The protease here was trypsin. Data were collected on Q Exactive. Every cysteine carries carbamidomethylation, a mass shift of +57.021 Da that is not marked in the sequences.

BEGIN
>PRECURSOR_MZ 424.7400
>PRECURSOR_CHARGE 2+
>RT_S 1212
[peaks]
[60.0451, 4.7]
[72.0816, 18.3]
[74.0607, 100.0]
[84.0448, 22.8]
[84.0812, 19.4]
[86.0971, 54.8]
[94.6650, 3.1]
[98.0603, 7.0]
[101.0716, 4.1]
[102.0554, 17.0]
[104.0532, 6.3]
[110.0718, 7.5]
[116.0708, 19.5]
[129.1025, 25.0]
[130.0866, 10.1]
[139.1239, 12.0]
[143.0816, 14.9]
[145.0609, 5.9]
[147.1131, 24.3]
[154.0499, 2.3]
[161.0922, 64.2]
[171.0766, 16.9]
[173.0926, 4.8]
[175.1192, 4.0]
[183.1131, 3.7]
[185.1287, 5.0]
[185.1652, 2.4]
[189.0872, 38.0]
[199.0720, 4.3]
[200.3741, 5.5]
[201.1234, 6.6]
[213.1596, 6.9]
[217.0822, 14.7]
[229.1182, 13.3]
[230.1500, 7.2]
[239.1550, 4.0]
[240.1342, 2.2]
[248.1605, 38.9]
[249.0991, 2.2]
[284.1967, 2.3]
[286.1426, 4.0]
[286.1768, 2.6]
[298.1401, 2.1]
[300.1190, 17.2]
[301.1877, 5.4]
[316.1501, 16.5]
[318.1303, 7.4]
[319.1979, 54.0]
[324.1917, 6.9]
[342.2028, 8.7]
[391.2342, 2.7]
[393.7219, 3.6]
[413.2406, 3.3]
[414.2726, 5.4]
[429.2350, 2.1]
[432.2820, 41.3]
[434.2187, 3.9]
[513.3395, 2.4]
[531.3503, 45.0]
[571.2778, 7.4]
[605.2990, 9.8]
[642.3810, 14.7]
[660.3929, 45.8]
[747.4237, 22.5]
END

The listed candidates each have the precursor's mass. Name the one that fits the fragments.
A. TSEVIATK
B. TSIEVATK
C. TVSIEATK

(A)
The b and y ion matches total 9 for A, 6 for B and 5 for C.

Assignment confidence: 99%
Interpreted peaks: 74.0607 a1; 161.0922 a2; 86.0971 imm L/I; 319.1979 y3; 660.3929 y6; 531.3503 y5; 432.2820 y4; 248.1605 y2; 189.0872 b2; 129.1025 y1-H2O; 147.1131 y1; 84.0448 imm E-H2O; 747.4237 y7; 84.0812 imm K-NH3; 72.0816 imm V; 300.1190 b3-H2O; 102.0554 imm E; 171.0766 b2-H2O; 316.1501 int(SEV); 642.3810 y6-H2O; 217.0822 int(SE); 229.1182 int(EV); 130.0866 y1-NH3; 342.2028 int(EVI); 318.1303 b3; 230.1500 y2-H2O; 324.1917 int(EVI-H2O); 213.1596 int(VI); 201.1234 int(EV-CO); 301.1877 y3-H2O; 414.2726 y4-H2O; 185.1287 int(IA); 173.0926 int(AT); 60.0451 imm S; 199.0720 int(SE-H2O); 413.2406 int(EVIA); 286.1768 int(IAT); 185.1652 int(VI-CO); 513.3395 y5-H2O; 284.1967 int(VIA); 298.1401 int(SEV-H2O); 429.2350 int(SEVI)